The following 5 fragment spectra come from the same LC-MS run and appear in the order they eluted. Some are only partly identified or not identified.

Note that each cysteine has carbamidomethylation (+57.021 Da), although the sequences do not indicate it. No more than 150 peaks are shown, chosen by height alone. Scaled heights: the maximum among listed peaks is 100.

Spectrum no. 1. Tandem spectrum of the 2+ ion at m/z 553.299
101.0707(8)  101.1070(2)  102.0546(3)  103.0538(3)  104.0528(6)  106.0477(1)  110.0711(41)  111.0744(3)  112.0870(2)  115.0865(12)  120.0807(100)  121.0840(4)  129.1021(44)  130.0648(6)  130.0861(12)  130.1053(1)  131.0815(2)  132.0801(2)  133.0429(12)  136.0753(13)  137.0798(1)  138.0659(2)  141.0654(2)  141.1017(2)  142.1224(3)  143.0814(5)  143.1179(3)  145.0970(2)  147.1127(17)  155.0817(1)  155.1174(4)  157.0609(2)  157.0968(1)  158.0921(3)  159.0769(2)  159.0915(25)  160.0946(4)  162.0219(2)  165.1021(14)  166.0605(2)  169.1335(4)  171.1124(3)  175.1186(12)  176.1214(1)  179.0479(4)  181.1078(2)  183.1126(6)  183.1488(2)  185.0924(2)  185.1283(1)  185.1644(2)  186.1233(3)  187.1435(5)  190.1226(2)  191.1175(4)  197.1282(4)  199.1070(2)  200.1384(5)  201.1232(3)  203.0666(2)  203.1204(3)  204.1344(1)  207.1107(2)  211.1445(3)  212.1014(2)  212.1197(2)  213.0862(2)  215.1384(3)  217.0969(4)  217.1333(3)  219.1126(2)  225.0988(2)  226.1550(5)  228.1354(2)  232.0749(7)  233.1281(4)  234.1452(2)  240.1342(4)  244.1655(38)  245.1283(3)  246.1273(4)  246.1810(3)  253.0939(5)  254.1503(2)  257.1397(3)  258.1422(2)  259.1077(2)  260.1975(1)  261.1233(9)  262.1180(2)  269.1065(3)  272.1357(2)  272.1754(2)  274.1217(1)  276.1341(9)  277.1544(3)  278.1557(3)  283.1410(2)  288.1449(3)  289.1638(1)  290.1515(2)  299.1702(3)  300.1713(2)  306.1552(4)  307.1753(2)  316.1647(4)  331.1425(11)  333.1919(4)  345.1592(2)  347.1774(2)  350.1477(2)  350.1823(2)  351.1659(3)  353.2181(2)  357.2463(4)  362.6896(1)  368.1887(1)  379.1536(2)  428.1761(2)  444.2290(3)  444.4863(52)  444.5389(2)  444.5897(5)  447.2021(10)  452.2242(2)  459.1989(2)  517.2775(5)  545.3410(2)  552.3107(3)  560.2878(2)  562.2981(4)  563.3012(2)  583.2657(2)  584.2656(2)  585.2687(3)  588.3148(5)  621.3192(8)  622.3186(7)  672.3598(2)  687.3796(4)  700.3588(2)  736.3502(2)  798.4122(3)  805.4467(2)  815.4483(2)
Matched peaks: 101.07: imm. Q | 101.11: imm. K | 115.09: a2 | 120.08: imm. F | 121.08: imm. F iso1 | 129.10: y1-H2O | 130.09: y1-NH3 | 130.11: y1-H2O iso1 | 133.04: imm. C(cam) | 143.08: b2 | 147.11: y1 | 226.16: y2-H2O | 244.17: y2 | 272.14: b3-H2O | 290.15: b3 | 299.17: int. QVA | 331.14: int. VAC | 345.16: int. ACL | 357.25: y3 | 444.23: int. VACL | 459.20: int. QVAC | 517.28: b5 | 588.31: b6 | 687.38: y6 | 798.41: y7-NH3 | 815.45: y7
Possible sequences: {"AAFQVACLPK at M+1": 0.75, "AAFQ[+0.9840]VACLPK": 0.25}
Either deamidation, or the instrument picked a heavier isotope.
Taxon: Clonorchis sinensis

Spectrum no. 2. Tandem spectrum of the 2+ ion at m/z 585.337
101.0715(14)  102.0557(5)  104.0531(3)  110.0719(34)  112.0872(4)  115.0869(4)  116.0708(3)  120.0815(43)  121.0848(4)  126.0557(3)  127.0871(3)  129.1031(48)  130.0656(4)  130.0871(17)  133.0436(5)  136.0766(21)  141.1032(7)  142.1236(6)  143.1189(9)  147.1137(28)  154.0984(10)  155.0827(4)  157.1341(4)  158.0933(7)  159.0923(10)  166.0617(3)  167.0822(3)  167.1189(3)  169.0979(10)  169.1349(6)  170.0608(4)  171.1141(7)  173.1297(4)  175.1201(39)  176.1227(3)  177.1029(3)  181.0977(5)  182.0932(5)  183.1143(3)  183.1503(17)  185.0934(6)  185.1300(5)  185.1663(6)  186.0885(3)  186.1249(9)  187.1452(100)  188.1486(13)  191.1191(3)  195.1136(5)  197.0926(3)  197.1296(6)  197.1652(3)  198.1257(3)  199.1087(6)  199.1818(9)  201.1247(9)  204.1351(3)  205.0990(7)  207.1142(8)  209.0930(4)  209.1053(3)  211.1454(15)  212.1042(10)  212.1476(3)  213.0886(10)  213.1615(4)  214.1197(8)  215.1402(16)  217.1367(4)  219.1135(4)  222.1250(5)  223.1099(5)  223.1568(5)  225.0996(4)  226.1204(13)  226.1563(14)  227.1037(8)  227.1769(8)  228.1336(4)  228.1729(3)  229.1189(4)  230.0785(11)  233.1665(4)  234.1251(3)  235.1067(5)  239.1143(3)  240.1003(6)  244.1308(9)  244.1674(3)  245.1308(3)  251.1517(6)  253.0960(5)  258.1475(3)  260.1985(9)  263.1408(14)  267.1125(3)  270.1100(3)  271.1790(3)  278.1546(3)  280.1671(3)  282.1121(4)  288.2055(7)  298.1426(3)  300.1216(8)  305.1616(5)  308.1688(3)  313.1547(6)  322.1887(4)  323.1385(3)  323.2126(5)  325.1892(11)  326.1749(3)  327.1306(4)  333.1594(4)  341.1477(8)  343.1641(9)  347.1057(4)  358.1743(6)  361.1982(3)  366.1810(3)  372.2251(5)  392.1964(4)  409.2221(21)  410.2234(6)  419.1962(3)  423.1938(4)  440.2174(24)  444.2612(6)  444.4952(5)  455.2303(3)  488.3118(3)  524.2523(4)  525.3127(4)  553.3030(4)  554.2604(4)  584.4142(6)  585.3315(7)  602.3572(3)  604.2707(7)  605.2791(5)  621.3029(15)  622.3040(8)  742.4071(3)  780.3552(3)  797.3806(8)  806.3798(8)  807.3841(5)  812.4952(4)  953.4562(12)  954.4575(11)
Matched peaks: 129.10: y1-H2O | 130.09: y1-NH3 | 147.11: y1 | 226.12: b2-H2O | 227.10: b2-NH3 | 244.13: b2 | 260.20: y2 | 341.15: b3-NH3 | 358.17: b3 | 455.23: b4 | 488.31: y4 | 585.33: precursor++ | 602.36: y5 | 780.36: b7-NH3 | 797.38: b7 | 812.50: y7
Possible sequences: {"KDNPLNDLLK": 0.60, "DNPLNDLLKK": 0.05}
Another sequence also explains some of the peaks.

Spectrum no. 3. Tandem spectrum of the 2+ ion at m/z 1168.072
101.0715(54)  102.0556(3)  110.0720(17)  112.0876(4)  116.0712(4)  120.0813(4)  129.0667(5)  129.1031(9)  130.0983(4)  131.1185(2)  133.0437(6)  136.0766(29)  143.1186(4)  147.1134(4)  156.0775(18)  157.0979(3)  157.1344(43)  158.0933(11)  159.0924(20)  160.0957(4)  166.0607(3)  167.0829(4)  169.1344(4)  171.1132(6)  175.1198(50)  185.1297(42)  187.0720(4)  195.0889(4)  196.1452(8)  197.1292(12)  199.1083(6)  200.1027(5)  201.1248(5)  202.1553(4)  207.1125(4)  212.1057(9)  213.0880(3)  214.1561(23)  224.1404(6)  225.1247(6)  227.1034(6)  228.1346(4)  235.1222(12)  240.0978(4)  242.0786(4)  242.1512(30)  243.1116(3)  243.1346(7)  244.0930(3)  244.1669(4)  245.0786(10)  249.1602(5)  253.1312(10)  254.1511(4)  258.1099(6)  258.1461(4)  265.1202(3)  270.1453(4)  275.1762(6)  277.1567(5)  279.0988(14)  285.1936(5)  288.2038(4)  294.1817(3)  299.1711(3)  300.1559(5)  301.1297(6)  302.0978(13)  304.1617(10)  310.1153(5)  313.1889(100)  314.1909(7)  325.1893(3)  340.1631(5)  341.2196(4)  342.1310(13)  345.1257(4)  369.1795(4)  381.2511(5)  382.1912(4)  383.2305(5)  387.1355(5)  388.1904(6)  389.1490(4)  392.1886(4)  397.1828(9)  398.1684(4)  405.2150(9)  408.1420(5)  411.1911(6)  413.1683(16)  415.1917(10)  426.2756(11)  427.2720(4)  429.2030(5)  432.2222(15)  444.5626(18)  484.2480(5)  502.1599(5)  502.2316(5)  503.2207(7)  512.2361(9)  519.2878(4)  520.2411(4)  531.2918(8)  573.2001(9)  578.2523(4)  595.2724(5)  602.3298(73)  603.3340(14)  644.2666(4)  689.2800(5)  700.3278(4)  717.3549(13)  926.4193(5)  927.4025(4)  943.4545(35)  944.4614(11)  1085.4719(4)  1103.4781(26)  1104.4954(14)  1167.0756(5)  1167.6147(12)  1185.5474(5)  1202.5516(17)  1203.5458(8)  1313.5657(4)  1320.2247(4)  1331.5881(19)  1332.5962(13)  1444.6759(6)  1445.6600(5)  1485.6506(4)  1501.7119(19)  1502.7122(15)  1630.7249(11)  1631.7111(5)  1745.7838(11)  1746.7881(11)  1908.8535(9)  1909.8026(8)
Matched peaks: 101.07: imm. Q | 102.06: imm. E | 112.09: imm. R-NH3 | 133.04: imm. C(cam) | 136.08: imm. Y | 143.12: int. GL-CO | 157.13: a2 | 158.09: y1-NH3 | 171.11: int. GL | 175.12: y1 | 185.13: b2 | 187.07: int. EG | 199.11: int. PE-CO | 214.16: int. IQ-CO | 225.12: int. LE-H2O | 227.10: int. PE | 228.13: int. VQ | 240.10: int. QE-H2O | 242.15: int. IQ | 243.13: int. LE | 245.08: int. DE | 249.16: int. LY-CO | 258.11: int. QE | 277.16: int. LY | 279.10: int. YD | 285.19: a3 | 299.17: int. AVQ | 300.16: int. EGL | 302.10: int. DEG | 304.16: y2 | 313.19: b3 | 314.19: b3 iso1 | 342.13: int. PED | 387.14: int. CPE | 389.15: int. EVC | 405.22: int. QLY | 408.14: int. YDE | 413.17: int. PEDA | 415.19: y3-NH3 | 426.28: b4 | 429.20: int. EGLE | 432.22: y3 | 502.16: int. CPED | 512.24: int. PEDAV | 520.24: int. QLYD | 531.29: y4 | 602.33: y5 | 603.33: y5 iso1 | 700.33: y6-NH3 | 717.35: y6 | 926.42: y8-NH3 | 943.45: y8 | 944.46: y8 iso1 | 1085.47: y9-H2O | 1103.48: y9 | 1185.55: y10-NH3 | 1202.55: y10 | 1203.55: y10 iso1 | 1313.57: y11-H2O | 1331.59: y11 | 1332.60: y11 iso1 | 1444.68: y12 | 1501.71: y13 | 1502.71: y13 iso1 | 1630.72: y14 | 1745.78: y15 | 1746.79: y15 iso1 | 1908.85: y16
Possible sequences: {"AIQLYDEGLEVCPEDAVQER at M+1": 0.99}
Modifications: only the fixed ones; Calculated monoisotopic mass: 2333.0845 Da; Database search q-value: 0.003

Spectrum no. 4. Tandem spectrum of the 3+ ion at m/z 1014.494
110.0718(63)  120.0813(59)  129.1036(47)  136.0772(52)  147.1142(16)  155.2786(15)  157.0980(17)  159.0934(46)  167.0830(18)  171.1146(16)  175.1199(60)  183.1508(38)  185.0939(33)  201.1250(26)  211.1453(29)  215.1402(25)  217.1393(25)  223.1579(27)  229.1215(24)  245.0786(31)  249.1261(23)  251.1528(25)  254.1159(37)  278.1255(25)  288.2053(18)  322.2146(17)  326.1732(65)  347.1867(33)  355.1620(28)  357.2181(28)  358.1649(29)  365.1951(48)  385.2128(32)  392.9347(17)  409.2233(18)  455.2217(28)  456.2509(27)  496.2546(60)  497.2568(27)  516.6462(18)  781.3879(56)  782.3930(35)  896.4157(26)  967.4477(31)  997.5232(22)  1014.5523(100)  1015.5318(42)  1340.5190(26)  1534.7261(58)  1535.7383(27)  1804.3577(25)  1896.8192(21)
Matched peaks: 110.07: imm. H | 120.08: imm. F | 157.10: int. SP-CO | 159.09: imm. W | 167.08: int. SP-H2O | 171.11: int. GL | 175.12: y1 | 183.15: int. PL-CO | 185.09: int. SP | 201.13: int. VT | 211.15: int. PL | 223.16: a2 | 229.12: int. LD | 245.08: int. DE | 251.15: b2 | 326.17: int. PLD | 347.19: b3-H2O | 355.16: int. PQE | 358.16: int. LDE | 365.20: b3 | 385.21: int. PSVT | 409.22: y3 | 496.25: y4 | 497.26: y4 iso1 | 781.39: y7 | 782.39: y7 iso1 | 896.42: y8 | 967.45: y9
Possible sequences: {"HLNPQEWMSPSVTPLDELAN[+0.9840]GLDSSFR": 0.90}
Modifications: deamidation on N20; Calculated monoisotopic mass: 3040.4237 Da; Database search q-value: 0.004; Taxon: Clonorchis sinensis

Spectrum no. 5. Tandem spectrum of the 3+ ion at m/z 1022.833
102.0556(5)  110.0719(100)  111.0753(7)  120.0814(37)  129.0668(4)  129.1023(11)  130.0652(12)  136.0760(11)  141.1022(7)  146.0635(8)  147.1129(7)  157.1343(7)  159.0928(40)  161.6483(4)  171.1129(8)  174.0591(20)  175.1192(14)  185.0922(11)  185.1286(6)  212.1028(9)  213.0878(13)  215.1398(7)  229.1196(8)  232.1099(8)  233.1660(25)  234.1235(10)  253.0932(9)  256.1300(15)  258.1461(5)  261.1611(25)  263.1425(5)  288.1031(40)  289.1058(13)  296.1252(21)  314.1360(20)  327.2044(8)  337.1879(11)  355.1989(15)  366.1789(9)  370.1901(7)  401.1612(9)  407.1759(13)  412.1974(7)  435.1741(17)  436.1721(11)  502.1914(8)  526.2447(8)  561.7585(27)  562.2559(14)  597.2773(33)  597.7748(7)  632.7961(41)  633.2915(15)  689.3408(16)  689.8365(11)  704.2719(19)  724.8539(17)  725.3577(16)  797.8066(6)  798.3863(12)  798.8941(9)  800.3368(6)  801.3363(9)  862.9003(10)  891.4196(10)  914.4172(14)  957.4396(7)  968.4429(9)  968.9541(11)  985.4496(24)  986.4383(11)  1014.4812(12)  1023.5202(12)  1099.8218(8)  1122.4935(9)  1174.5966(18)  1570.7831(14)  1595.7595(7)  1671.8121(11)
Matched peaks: 102.06: imm. E | 110.07: imm. H | 111.08: imm. H iso1 | 120.08: imm. F | 157.13: int. LA-CO | 159.09: imm. W | 185.09: int. PD-CO | 185.13: int. LA | 212.10: int. NP | 213.09: int. PD | 215.14: int. TL | 263.14: y2 | 296.13: int. PDT-H2O | 314.14: int. PDT | 327.20: int. AAIA | 401.16: b7++ | 412.20: int. PGWA | 502.19: b4 | 526.24: int. PGWAN | 561.76: b10++ | 562.26: b10++ iso1 | 597.28: b11++ | 597.77: b11++ iso1 | 632.80: b12++ | 689.34: b13++ | 689.84: b13++ iso1 | 704.27: b6 | 724.85: b14++ | 725.36: b14++ iso1 | 798.39: b15++ | 798.89: b15++ iso1 | 801.34: b7 | 862.90: b16++ | 891.42: b17++ | 914.42: b8 | 968.44: b19++ | 985.45: b9 | 1122.49: b10 | 1595.76: b15 | 1671.81: y16-H2O
Possible sequences: {"DRDDAMPLAHAAIAFEGPGWANPDTLALM": 0.99}
Modifications: none; Calculated monoisotopic mass: 3065.4375 Da; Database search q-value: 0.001

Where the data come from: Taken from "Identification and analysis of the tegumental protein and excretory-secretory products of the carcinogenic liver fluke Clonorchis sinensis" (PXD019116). Organisms in this study: Rattus norvegicus and Clonorchis sinensis. Sample details: time: adult stage. Proteins were proteolysed with trypsin. MS used: LTQ Orbitrap Elite.